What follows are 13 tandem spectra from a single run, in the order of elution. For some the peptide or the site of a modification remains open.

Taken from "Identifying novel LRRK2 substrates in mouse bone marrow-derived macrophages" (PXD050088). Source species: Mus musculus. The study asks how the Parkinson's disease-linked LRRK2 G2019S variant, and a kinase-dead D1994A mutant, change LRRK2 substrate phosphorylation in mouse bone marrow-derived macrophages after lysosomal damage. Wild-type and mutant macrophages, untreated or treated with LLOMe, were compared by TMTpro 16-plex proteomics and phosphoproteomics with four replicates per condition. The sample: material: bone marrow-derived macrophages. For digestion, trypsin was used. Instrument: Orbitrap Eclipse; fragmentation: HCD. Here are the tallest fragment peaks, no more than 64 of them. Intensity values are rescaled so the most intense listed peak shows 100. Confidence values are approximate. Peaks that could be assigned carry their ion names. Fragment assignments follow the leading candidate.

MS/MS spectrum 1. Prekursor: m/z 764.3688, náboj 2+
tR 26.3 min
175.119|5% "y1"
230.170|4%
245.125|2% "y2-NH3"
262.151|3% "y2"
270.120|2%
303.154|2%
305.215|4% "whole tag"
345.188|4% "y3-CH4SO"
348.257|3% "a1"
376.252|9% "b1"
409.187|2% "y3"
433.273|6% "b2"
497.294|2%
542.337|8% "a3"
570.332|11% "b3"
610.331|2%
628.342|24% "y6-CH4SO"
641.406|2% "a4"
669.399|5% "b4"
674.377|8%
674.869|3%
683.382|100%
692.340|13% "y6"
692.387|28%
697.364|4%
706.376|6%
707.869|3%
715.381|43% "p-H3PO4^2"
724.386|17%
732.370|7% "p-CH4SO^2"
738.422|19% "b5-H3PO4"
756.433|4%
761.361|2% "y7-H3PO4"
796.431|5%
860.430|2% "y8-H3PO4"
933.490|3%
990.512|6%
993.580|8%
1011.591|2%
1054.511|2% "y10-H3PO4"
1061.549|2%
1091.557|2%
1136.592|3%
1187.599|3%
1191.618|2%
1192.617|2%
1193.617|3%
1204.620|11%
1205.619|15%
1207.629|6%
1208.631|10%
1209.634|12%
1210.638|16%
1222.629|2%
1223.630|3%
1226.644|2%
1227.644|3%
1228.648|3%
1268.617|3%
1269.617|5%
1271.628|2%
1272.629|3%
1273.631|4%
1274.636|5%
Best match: (+304.21)-AGHVS(+79.97)PSVM(+15.99)SR, probability 98%
Calculated monoisotopic mass: 1526.7237 Da | Cleavages seen: 8 of 10

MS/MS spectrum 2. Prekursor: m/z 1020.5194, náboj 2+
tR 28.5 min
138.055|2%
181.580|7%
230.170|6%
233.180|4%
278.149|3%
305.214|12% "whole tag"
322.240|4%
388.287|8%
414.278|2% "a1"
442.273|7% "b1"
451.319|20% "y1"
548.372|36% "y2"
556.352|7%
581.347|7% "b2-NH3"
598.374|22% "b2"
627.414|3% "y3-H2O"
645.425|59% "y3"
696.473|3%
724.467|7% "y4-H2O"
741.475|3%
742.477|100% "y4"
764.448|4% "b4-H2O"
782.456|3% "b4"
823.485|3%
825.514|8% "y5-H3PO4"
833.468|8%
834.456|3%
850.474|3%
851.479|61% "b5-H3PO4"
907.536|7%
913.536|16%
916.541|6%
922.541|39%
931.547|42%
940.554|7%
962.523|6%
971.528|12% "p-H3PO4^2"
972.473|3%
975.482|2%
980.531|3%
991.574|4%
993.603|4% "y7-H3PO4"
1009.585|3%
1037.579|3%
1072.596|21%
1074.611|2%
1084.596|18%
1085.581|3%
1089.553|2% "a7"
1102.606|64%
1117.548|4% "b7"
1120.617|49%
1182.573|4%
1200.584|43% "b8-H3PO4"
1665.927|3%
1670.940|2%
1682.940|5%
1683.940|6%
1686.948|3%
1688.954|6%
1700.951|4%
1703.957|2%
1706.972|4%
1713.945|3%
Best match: (+304.21)-HRPSS(+79.97)PAT(+79.97)PPPK(+304.21), probability 95%
Calculated monoisotopic mass: 2039.0252 Da | Cleavages seen: 8 of 11

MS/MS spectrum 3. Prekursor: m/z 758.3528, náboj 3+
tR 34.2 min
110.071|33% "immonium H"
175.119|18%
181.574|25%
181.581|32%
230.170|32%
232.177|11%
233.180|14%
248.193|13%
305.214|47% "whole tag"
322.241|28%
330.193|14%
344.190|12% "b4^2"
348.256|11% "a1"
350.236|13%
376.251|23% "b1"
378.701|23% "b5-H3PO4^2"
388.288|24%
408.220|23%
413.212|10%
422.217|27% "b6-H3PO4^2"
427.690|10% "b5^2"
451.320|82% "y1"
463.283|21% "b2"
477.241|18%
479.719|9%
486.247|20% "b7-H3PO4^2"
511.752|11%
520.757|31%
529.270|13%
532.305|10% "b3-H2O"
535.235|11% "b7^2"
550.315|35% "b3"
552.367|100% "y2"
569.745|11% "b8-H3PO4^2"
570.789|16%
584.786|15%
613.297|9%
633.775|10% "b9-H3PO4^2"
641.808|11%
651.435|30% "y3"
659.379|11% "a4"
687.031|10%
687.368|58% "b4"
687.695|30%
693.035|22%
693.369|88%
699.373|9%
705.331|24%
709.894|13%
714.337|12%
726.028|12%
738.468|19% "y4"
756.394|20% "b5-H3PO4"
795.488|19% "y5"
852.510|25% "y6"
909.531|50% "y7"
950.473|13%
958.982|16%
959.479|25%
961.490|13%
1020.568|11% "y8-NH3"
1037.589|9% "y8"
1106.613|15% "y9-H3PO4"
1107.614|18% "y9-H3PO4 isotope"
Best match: (+304.21)-ASSHS(+79.97)SQS(+79.97)QGGGSVTK(+304.21), probability 98%
Calculated monoisotopic mass: 2272.0383 Da | Cleavages seen: 14 of 15

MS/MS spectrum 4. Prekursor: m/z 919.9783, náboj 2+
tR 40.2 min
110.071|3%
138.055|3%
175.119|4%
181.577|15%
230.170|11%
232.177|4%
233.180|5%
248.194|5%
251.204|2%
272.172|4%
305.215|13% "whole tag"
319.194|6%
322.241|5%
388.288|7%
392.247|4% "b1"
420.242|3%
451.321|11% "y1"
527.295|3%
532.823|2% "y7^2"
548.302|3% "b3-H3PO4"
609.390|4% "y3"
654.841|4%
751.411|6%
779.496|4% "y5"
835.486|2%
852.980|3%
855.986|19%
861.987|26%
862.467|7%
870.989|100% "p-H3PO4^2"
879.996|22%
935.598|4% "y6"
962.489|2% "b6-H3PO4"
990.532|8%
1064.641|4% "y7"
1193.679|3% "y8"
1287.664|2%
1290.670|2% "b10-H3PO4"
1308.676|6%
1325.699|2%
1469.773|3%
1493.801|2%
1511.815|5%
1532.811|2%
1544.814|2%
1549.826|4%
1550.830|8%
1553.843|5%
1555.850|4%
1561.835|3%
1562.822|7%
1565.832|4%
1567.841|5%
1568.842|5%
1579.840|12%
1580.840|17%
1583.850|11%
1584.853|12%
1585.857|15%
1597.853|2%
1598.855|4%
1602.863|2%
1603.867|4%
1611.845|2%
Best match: (+304.21)-SS(+79.97)SEERGLGTK(+304.21), probability 65% / (+304.21)-SSS(+79.97)EERGLGTK(+304.21), probability 35%
These differ only in where the modification sits.

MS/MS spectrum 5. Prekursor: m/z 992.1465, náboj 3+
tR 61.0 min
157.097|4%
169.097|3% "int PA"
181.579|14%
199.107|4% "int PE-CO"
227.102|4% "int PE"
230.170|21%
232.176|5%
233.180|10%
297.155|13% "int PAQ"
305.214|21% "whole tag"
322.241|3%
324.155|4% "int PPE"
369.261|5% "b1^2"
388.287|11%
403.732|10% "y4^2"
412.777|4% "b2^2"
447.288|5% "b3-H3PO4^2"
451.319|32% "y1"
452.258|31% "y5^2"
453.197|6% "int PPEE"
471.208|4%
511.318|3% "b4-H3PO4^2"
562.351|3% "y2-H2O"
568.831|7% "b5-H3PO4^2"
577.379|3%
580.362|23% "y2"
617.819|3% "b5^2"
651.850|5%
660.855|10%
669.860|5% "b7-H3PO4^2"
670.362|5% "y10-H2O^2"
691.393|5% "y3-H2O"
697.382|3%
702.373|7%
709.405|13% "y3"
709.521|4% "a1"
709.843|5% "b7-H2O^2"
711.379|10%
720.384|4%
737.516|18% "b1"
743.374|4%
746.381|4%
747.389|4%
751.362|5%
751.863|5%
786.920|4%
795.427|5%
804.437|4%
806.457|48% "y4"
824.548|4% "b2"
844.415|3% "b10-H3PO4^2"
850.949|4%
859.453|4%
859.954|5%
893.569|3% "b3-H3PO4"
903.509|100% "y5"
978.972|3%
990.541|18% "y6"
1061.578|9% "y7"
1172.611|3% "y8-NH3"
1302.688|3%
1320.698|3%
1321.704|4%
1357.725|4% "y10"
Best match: (+304.21)-K(+304.21)SS(+79.97)QDSDT(+79.97)PAQASPPEEK(+304.21), probability 75% / (+304.21)-K(+304.21)SS(+79.97)QDS(+79.97)DTPAQASPPEEK(+304.21), probability 20%
These differ only in where the modification sits.

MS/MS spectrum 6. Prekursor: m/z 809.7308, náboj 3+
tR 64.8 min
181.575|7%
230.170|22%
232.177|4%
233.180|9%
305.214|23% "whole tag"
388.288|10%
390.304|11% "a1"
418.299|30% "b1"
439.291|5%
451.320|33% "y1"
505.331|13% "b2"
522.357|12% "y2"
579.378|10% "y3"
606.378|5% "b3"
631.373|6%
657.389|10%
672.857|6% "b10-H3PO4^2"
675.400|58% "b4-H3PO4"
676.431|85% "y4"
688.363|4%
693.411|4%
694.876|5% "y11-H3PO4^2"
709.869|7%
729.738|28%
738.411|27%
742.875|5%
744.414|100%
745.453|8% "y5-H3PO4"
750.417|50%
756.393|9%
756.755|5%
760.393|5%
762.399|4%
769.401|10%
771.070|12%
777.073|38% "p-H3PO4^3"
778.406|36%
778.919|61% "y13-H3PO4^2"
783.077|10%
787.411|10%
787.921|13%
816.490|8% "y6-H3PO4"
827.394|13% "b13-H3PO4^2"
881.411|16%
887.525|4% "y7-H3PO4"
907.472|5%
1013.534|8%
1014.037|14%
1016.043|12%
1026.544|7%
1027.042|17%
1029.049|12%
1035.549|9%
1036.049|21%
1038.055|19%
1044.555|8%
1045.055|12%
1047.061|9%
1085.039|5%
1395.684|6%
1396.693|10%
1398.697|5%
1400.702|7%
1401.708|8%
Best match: (+304.21)-LSTS(+79.97)PATRDEAAS(+79.97)PGAK(+304.21), probability 98%
Calculated monoisotopic mass: 2426.1741 Da | Cleavages seen: 7 of 16

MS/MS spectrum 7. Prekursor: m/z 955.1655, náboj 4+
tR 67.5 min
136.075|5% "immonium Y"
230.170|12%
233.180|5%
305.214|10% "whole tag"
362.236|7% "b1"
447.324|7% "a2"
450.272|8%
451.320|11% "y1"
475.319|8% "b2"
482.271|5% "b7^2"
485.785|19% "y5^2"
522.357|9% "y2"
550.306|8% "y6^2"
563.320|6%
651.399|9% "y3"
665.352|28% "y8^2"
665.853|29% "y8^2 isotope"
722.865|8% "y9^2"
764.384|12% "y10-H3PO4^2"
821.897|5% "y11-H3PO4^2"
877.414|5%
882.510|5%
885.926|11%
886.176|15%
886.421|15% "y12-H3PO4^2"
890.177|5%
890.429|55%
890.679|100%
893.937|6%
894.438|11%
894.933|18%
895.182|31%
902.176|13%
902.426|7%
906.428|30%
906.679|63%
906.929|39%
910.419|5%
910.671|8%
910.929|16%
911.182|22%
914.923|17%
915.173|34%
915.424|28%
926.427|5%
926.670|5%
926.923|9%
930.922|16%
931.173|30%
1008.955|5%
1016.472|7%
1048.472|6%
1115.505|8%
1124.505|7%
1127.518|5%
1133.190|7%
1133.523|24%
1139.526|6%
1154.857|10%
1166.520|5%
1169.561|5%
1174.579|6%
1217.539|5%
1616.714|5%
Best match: (+304.21)-GLM(+15.99)AGGRPEGQYS(+79.97)EDEDT(+79.97)DTEEYREAK(+304.21), probability 50% / (+304.21)-GLM(+15.99)AGGRPEGQY(+79.97)SEDEDT(+79.97)DTEEYREAK(+304.21), probability 45%
These differ only in where the modification sits.

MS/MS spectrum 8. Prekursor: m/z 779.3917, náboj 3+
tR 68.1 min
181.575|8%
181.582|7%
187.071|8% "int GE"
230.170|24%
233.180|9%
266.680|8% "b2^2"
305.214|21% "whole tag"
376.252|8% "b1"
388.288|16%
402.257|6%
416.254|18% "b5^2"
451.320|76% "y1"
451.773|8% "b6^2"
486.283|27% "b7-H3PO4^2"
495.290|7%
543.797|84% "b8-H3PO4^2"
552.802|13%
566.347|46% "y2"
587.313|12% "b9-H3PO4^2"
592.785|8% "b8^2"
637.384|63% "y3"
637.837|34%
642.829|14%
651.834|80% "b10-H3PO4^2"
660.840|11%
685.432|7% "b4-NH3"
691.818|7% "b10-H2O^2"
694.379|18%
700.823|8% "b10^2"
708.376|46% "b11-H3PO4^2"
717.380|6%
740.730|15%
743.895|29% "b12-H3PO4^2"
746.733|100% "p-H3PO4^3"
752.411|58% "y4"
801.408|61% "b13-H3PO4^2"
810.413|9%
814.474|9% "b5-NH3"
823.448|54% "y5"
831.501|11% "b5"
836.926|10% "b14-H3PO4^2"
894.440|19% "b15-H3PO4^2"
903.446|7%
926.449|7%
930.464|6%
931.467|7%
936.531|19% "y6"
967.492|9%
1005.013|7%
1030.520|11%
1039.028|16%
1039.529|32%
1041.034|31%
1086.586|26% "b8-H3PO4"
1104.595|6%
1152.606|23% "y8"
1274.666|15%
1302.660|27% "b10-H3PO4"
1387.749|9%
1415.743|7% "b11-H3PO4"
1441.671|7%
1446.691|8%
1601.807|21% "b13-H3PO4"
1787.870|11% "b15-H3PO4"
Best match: (+304.21)-ARLGEAS(+79.97)DSELADADK(+304.21), probability 95%
Calculated monoisotopic mass: 2335.1554 Da | Cleavages seen: 11 of 15

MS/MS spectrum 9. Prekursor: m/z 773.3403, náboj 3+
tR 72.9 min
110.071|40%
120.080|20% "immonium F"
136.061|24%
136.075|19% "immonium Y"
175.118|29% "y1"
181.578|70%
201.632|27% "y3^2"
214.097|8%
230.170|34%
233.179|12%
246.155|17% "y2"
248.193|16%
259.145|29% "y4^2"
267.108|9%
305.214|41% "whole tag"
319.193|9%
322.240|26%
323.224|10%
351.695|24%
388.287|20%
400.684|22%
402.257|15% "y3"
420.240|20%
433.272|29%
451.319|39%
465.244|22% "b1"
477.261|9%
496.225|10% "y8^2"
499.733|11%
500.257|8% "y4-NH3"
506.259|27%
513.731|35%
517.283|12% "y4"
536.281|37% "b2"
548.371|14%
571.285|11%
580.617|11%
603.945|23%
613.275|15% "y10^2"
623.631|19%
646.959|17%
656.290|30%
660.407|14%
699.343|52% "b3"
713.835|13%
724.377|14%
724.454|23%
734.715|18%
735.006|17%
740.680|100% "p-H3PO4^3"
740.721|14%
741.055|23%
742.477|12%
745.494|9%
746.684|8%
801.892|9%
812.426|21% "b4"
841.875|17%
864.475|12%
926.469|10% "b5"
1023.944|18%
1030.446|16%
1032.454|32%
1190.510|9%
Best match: (+304.21)-C(+57.02)AYLNS(+79.97)FSTEEDDRAR, probability 90% / (+304.21)-C(+57.02)AYLNSFS(+79.97)TEEDDRAR, probability 10%
These differ only in where the modification sits.
Calculated monoisotopic mass: 2317.0007 Da | Cleavages seen: 11 of 15

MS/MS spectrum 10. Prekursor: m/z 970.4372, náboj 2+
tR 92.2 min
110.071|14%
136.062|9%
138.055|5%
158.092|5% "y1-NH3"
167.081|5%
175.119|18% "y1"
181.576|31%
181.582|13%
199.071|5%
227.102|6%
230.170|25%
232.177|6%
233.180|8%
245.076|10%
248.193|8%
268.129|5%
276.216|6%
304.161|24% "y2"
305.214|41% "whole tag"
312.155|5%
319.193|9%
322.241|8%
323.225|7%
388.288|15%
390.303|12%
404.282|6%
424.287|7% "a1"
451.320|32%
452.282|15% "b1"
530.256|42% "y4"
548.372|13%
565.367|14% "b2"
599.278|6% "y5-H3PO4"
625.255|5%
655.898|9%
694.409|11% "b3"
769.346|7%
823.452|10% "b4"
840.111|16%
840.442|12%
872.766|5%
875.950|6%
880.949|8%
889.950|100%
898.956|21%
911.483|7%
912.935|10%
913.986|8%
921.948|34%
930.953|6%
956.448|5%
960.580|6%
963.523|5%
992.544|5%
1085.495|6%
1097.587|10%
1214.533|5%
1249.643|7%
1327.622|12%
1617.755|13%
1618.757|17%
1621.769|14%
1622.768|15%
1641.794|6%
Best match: (+304.21)-FLEESVSM(+15.99)S(+79.97)PEER, probability 90% / (+304.21)-FLEES(+79.97)VSM(+15.99)SPEER, probability 5%
These differ only in where the modification sits.
Calculated monoisotopic mass: 1938.8607 Da | Cleavages seen: 7 of 12

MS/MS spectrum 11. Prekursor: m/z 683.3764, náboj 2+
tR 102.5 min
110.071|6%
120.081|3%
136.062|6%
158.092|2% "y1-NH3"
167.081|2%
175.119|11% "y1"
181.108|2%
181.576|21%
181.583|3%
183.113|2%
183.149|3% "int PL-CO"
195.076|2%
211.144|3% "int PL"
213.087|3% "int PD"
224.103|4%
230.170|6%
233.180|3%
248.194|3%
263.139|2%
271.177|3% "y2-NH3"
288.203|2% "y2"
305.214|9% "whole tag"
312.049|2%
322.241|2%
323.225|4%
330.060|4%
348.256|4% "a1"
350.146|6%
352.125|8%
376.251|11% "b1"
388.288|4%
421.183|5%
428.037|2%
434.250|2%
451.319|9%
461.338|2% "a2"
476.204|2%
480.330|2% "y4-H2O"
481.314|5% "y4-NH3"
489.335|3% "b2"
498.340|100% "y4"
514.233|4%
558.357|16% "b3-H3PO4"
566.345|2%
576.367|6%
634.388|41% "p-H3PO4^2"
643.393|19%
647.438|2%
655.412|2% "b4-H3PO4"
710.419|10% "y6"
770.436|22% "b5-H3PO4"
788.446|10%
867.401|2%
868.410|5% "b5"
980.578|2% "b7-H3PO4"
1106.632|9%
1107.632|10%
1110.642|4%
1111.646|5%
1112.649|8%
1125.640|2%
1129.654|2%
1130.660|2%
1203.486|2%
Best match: (+304.21)-ALS(+79.97)PDPLLR, probability 99%
Calculated monoisotopic mass: 1364.7390 Da | Cleavages seen: 6 of 8

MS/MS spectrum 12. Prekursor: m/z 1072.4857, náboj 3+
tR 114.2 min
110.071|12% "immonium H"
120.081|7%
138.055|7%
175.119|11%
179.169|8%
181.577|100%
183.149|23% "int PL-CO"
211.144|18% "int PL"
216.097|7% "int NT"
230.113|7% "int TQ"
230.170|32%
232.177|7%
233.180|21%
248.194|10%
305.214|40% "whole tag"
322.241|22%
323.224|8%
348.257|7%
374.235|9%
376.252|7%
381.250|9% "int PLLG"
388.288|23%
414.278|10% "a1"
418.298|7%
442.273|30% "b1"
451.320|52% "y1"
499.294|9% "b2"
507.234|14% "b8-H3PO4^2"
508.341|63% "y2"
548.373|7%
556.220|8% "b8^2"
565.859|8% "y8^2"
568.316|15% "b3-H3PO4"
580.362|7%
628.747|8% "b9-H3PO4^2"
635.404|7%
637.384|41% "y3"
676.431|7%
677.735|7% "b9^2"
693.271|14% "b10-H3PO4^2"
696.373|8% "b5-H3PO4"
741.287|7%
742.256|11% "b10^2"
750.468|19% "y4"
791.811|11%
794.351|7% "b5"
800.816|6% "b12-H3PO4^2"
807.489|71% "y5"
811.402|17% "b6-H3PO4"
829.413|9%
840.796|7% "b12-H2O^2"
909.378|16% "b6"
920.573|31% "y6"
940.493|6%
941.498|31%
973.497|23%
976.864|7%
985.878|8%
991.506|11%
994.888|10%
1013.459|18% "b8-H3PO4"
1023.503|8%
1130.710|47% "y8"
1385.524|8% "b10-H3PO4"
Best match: (+304.21)-HGS(+79.97)GADSDY(+79.97)ENTQSGDPLLGLEGK(+304.21), probability 95%
Calculated monoisotopic mass: 3214.4354 Da | Cleavages seen: 14 of 23

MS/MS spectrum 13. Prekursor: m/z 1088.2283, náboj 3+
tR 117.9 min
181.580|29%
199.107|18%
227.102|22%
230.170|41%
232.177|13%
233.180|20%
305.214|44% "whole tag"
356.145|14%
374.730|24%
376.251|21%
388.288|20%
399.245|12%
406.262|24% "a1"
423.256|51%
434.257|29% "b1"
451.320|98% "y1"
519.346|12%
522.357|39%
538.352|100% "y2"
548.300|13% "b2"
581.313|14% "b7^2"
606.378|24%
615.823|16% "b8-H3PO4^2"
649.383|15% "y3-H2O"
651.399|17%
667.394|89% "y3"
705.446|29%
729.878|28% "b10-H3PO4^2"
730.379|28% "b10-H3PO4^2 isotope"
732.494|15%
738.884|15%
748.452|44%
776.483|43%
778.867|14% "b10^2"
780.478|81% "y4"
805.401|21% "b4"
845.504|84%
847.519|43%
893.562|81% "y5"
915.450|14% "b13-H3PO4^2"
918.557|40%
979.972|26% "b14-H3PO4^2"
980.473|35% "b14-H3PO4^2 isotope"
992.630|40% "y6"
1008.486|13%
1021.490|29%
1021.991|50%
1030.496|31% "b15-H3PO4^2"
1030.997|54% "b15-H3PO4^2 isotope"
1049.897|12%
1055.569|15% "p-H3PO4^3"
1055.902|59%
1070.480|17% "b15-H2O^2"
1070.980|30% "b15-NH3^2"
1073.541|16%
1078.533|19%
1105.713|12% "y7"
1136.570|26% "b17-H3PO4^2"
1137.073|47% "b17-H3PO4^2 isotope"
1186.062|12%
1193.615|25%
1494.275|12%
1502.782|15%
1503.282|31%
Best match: (+304.21)-ENQESLRS(+79.97)LDENQETIVLLESK(+304.21), probability 75% / (+304.21)-ENQES(+79.97)LRSLDENQETIVLLESK(+304.21), probability 25%
These differ only in where the modification sits.